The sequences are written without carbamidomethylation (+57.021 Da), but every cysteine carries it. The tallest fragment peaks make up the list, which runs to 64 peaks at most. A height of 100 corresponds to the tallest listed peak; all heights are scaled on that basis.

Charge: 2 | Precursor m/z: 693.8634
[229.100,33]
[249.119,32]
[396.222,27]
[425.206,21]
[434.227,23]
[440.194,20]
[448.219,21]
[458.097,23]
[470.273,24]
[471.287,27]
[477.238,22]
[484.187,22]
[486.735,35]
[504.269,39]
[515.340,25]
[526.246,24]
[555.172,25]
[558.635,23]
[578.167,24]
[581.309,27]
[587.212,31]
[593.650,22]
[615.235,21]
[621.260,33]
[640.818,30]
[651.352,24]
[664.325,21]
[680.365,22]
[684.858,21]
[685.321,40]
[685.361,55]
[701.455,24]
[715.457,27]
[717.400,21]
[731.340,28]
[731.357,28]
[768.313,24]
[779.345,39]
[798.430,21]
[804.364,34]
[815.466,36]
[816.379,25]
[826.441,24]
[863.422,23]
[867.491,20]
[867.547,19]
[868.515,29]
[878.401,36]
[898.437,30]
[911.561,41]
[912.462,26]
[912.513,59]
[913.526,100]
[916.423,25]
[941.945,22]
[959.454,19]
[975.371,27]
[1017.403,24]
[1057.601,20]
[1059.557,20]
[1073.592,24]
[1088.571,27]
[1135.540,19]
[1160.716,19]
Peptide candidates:
1. PETFPVAQALASR (confidence 0.45)
Measured neutral mass: 1385.712 Da
Peak identities: 684.858 [p-H2O++], 685.361 [p-NH3++], 815.466 [y8+], 912.513 [y9+]

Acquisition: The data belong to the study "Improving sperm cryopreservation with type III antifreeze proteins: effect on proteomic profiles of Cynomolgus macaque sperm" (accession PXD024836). Conditions of this sample: organism: Macaca fascicularis; material: sperm. Protease used: trypsin. Instrument = timsTOF Pro.